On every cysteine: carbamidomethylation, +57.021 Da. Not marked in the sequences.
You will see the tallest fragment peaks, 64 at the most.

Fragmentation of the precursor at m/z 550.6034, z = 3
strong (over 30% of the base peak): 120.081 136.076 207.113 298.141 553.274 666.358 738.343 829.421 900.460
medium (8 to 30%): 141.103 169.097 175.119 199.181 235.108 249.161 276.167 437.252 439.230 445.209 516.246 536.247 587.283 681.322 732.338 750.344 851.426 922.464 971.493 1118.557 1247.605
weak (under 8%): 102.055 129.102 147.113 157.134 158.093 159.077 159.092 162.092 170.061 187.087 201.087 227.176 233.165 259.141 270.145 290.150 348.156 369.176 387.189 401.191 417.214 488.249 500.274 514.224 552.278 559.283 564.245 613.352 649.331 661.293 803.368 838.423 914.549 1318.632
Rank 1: SFPAEFAAYLNYTR
Confidence: high, 99%
Lower-ranked matches: none
PTMs: none | Molecular formula: C78H108N18O22 | Monoisotopic mass: 1648.7886 Da | Mass error: -0.1 ppm | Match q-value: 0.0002 | Organism: Trypanosoma brucei | Precursor neutral mass: 1648.788 Da | Order not fixed by the main ion series: S1-F2
Matched peaks: y4 (553.274), a2 (207.113), immonium Y (136.076), y5 (666.358), immonium F (120.081), int PAE (298.141), y6 (829.421), y7 (900.460), int PAEFAA (587.283), y1 (175.119), int PA (169.097), y3 (439.230), y8 (971.493), int PA-28 (141.103), int FPAE (445.209), int PAEFA (516.246), y4-17 (536.247), b2 (235.108), y10 (1247.605), y2 (276.167), y9 (1118.557), b7 (750.344), b7-18 (732.338), y5-17 (649.331), y11 (1318.632), immonium E (102.055), b6-18 (661.293), b5-18 (514.224), y2-17 (259.141), int AEF (348.156), y1-17 (158.093), b8-18 (803.368), int FAA (290.150), int AE (201.087)

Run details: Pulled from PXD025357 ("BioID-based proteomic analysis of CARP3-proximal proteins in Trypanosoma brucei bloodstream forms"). The sample was taken from Trypanosoma brucei. Experimental condition: material: cells; time: bloodstream form. The peptides come from proteins digested with trypsin. Instrument: Q Exactive. Where isotope peaks gave a fragment's charge, it was converted to its singly charged m/z.